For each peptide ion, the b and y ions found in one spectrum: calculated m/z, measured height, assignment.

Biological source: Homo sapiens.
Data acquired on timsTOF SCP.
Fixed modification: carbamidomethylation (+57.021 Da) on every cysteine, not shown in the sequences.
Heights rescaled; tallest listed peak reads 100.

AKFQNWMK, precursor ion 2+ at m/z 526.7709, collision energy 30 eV
578.276 -> I=100 = y4,
853.403 -> I=97 = y6,
775.389 -> I=94 = b6,
278.153 -> I=90 = y2,
464.233 -> I=83 = y3,
475.266 -> I=71 = b4,
706.334 -> I=64 = y5,
981.497 -> I=44 = y7,
589.309 -> I=40 = b5,
347.208 -> I=18 = b3

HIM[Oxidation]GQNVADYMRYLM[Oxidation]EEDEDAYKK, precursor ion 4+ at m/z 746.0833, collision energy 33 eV
637.266 -> I=100 = y10^2+,
499.227 -> I=73 = y8^2+,
398.692 -> I=72 = b7^2+,
434.211 -> I=67 = b8^2+,
697.309 -> I=65 = b6,
491.724 -> I=63 = b9^2+,
509.308 -> I=50 = y4,
583.266 -> I=50 = b5,
796.377 -> I=39 = b7,
438.271 -> I=38 = y3,
1093.474 -> I=29 = y17^2+,
798.358 -> I=28 = b13^2+,
867.414 -> I=25 = b8,
1126.490 -> I=18 = y9,
868.405 -> I=6 = y7

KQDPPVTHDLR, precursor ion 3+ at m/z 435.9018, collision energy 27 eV
419.233 -> I=100 = y7^2+,
288.203 -> I=91 = y2,
641.337 -> I=74 = y5,
467.759 -> I=68 = y8^2+,
469.241 -> I=58 = b4,
372.188 -> I=58 = b3,
540.289 -> I=56 = y4,
509.751 -> I=46 = b9^2+,
403.230 -> I=45 = y3,
566.293 -> I=42 = b5,
283.650 -> I=41 = b5^2+,
270.648 -> I=39 = y4^2+,
837.458 -> I=35 = y7,
321.172 -> I=34 = y5^2+,
665.362 -> I=31 = b6,
740.405 -> I=30 = y6,
257.161 -> I=26 = b2,
766.409 -> I=26 = b7,
934.510 -> I=26 = y8,
1018.495 -> I=25 = b9,
525.272 -> I=24 = y9^2+,
370.706 -> I=20 = y6^2+,
589.302 -> I=13 = y10^2+

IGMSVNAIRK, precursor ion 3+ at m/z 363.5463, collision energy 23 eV
488.274 -> I=100 = y9^2+,
700.446 -> I=89 = y6,
416.298 -> I=88 = y3,
787.478 -> I=73 = y7,
601.378 -> I=64 = y5,
487.335 -> I=34 = y4

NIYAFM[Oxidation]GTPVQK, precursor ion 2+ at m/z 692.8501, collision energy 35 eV
471.293 -> I=100 = y4,
923.466 -> I=91 = y8,
776.397 -> I=72 = y7,
391.198 -> I=72 = b3,
275.171 -> I=57 = y2,
572.340 -> I=56 = y5,
629.362 -> I=54 = y6,
462.235 -> I=50 = b4,
609.303 -> I=48 = b5,
914.408 -> I=36 = b8,
1238.587 -> I=36 = b11,
228.134 -> I=32 = b2,
1011.460 -> I=29 = b9,
994.503 -> I=27 = y9,
1157.566 -> I=25 = y10,
1110.529 -> I=22 = b10

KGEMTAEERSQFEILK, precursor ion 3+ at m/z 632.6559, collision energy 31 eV
884.433 -> I=100 = y15^2+,
791.401 -> I=98 = y13^2+,
575.317 -> I=97 = y9^2+,
260.197 -> I=80 = y2,
697.822 -> I=73 = b12^2+,
446.207 -> I=72 = b4,
432.745 -> I=69 = y7^2+,
373.281 -> I=64 = y3,
547.254 -> I=60 = b5,
618.292 -> I=59 = b6,
855.922 -> I=59 = y14^2+,
675.357 -> I=58 = y11^2+,
762.343 -> I=57 = b13^2+,
516.743 -> I=54 = b9^2+,
725.880 -> I=52 = y12^2+,
624.288 -> I=47 = b11^2+,
875.427 -> I=44 = b15^2+,
747.334 -> I=43 = b7,
1349.706 -> I=42 = y11,
315.166 -> I=38 = b3,
502.324 -> I=37 = y4,
818.885 -> I=31 = b14^2+,
876.377 -> I=26 = b8,
1119.510 -> I=24 = b10

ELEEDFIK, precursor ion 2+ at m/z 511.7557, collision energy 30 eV
651.335 -> I=100 = y5,
780.377 -> I=63 = y6,
522.292 -> I=59 = y4,
407.265 -> I=54 = y3,
372.177 -> I=32 = b3,
893.461 -> I=30 = y7,
260.197 -> I=24 = y2